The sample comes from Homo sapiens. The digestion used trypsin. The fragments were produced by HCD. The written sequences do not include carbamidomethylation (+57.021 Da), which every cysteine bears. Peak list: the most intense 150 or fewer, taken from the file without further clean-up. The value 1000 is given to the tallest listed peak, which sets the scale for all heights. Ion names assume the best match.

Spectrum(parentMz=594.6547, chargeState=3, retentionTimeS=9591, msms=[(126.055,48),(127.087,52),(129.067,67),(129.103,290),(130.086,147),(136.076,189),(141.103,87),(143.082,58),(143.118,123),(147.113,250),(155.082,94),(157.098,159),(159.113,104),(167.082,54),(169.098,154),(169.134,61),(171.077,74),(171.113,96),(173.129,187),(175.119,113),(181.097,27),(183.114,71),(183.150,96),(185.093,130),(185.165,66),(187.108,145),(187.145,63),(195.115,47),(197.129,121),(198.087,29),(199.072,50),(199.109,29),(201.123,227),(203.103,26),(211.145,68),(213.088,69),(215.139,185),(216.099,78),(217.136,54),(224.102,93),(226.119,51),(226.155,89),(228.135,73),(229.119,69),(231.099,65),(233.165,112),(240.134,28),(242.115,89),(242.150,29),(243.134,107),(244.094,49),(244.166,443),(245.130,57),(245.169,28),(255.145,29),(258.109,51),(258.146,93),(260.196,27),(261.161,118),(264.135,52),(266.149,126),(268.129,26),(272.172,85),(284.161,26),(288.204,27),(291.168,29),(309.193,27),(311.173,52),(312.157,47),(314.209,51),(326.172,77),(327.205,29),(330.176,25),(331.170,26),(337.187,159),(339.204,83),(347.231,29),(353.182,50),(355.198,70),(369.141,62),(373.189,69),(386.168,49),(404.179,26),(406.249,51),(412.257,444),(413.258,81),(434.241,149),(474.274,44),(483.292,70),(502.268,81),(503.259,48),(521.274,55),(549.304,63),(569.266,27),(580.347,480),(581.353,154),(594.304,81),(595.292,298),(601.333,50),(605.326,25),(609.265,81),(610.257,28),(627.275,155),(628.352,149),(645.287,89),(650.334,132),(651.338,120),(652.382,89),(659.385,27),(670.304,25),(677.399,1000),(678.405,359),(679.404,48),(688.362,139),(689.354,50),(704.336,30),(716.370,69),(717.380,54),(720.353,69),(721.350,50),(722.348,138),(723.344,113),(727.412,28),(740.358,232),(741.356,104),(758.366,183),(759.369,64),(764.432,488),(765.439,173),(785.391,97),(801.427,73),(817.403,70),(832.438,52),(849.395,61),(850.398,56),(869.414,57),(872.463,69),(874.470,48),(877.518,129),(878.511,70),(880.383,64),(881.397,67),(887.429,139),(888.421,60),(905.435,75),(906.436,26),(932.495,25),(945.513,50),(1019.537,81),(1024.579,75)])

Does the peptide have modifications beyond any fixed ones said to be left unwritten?
No.

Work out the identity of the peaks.
  129.103 y1-H2O
  130.086 y1-NH3
  147.113 y1
  198.087 b2-H2O
  199.072 b2-NH3
  216.099 b2
  224.102 internal PGS-H2O
  226.155 y2-H2O
  240.134 internal APA
  242.115 internal PGS
  242.150 y5^2+
  244.166 y2
  245.169 y2 iso1
  258.146 internal GSL
  266.149 internal PPA
  337.187 internal PAPA
  339.204 y7^2+
  353.182 internal SPPA
  355.198 internal PGSL
  386.168 b4-H2O
  404.179 b4
  412.257 y4
  413.258 y4 iso1
  434.241 internal PPAPA
  483.292 y5
  502.268 internal PGSLF
  580.347 y6
  581.353 y6 iso1
  627.275 b7-H2O
  645.287 b7
  677.399 y7
  678.405 y7 iso1
  679.404 y7 iso2
  740.358 b8-H2O
  741.356 b8-H2O iso1
  758.366 b8
  759.369 b8 iso1
  764.432 y8
  765.439 y8 iso1
  877.518 y9
  887.429 b9-H2O
  905.435 b9
  906.436 b9 iso1
  1024.579 y10

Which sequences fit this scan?
QSSTPGSLFLSPPAPAPK 99%

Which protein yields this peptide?
Serine/threonine-protein kinase WNK1 (WNK1, Q9H4A3), residues 9 to 26.

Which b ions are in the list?
b2, b4, b7, b8 and b9.

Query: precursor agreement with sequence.
The mass error is +3.5 ppm, as the calculated m/z is 594.6526.